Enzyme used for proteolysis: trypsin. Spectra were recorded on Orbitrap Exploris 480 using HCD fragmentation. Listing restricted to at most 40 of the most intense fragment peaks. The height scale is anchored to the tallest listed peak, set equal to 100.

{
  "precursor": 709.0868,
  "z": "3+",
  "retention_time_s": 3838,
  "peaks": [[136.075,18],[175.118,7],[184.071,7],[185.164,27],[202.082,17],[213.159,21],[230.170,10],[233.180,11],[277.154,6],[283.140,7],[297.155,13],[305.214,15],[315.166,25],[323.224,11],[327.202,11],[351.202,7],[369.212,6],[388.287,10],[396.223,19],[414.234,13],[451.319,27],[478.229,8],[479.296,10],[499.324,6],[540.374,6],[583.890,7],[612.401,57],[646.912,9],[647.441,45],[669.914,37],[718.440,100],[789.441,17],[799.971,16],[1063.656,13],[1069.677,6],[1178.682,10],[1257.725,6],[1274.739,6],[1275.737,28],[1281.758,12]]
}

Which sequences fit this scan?
LVNSLYPDGSK[TMTpro]PVK[TMTpro] (99%)

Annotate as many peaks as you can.
y_8^2+ 718.440
y_6^2+ 612.401
y_3 647.441
y_7^2+ 669.914
y_1 451.319
a_2 185.164
internal NSL 315.166
b_2 213.159
b_4-H2O 396.223
imm Y 136.075
internal PDGSK[TMTpro] 789.441
internal NS 202.082
y_9^2+ 799.971
cleaved tag 305.214
internal NSL-H2O 297.155
b_4 414.234
b_3 327.202
internal NSLY 478.229
y_5^2+ 583.890
internal NS-H2O 184.071
y_4^2+ 540.374
internal LY 277.154

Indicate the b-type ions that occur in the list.
b2, b3 and b4.

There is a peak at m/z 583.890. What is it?
The peak at m/z 583.890 is y_5^2+: the last 5 residues (SKPVK), charge 2+.

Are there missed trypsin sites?
No site was missed.